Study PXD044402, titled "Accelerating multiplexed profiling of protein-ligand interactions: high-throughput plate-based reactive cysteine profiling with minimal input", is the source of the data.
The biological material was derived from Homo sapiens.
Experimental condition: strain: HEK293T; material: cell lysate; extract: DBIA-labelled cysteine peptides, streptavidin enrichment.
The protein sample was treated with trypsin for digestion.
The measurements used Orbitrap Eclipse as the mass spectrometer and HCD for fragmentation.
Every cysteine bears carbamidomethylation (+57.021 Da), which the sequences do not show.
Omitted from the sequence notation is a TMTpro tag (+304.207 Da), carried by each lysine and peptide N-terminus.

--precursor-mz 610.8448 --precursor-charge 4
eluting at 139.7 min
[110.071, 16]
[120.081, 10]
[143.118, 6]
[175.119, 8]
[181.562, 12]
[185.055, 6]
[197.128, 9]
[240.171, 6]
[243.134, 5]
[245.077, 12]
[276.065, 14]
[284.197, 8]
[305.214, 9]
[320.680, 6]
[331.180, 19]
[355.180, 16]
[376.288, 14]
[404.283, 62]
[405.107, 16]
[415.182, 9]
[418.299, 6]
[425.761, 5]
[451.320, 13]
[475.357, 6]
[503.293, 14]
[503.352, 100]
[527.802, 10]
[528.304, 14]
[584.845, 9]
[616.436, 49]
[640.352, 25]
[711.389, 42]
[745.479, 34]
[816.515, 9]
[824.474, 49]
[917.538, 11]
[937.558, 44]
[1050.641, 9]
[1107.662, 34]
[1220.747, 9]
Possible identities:
- VVIEACDELGIILAHTNLR, probability 0.99
Chemical formula: C101[13C]7H183N27[15N]2O32S; Precursor mass error: +0.8 ppm; Organism: Homo sapiens
Peak identities: Imm-H at 110.07 | y1 at 175.12 | int. IE at 243.13 | int. DE at 245.08 | int. CD at 276.07 | int. LGI at 284.20 | cleaved tag at 305.21 | y5(2+) at 320.68 | a1 at 376.29 | b1 at 404.28 | int. CDE at 405.11 | int. DELG at 415.18 | a2 at 475.36 | y4 at 503.29 | b2 at 503.35 | b3 at 616.44 | y5 at 640.35 | y6 at 711.39 | b4 at 745.48 | b5 at 816.52 | y7 at 824.47 | y8 at 937.56 | y9 at 1050.64 | y10 at 1107.66 | y11 at 1220.75